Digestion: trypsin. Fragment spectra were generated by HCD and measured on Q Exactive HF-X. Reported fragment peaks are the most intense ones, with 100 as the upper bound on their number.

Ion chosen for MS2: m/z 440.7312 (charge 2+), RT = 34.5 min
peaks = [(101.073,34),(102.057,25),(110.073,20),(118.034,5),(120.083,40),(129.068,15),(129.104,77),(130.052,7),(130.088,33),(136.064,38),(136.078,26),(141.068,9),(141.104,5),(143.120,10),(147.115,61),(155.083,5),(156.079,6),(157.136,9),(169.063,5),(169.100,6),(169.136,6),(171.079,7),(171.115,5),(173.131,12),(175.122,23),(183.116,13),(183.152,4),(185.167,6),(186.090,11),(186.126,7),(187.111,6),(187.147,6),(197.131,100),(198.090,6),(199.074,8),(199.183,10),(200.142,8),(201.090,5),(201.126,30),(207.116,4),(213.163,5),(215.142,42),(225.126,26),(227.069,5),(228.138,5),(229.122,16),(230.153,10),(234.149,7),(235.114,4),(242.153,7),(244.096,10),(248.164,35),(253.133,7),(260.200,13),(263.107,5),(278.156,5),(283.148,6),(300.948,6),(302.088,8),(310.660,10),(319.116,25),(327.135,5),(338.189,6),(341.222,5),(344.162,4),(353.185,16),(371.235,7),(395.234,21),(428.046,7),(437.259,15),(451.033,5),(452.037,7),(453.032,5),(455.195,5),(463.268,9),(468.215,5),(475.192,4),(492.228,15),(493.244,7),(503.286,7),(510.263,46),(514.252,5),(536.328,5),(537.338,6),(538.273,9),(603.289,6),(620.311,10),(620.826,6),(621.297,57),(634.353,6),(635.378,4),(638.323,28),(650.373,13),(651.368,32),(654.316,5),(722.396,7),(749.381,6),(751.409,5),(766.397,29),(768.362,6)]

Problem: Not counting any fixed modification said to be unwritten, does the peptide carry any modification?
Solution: None.

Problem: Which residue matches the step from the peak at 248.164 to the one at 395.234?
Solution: Between the peaks lies a gap of 147.070, matching phenylalanine (F), for which the residue mass is 147.068.

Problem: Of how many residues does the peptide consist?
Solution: It has 7 residues.

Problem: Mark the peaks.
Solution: 147.12 is y1+, 248.16 is y2+, 395.23 is y3+, 510.26 is y4+, 638.32 is y5+, 751.41 is y6+, 129.10 is y1-H2O+, 130.09 is y1-NH3+, 230.15 is y2-H2O+, 620.31 is y5-H2O+, 621.30 is y5-NH3+, 310.66 is y5-H2O++, 225.13 is b2-H2O+, 353.19 is b3-H2O+, 468.22 is b4-H2O+, 102.06 is a1+, 215.14 is a2+, 101.07 is imm. Q, 120.08 is imm. F

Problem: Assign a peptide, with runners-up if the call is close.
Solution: ELQDFTK
Confidence in the match: firm, 99%

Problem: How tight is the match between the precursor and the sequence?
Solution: +15.9 ppm, based on a calculated m/z of 440.7242.

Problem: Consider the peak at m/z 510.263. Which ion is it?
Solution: Ion y4+ is the peak at m/z 510.263: the last 4 residues (DFTK), charge 1+.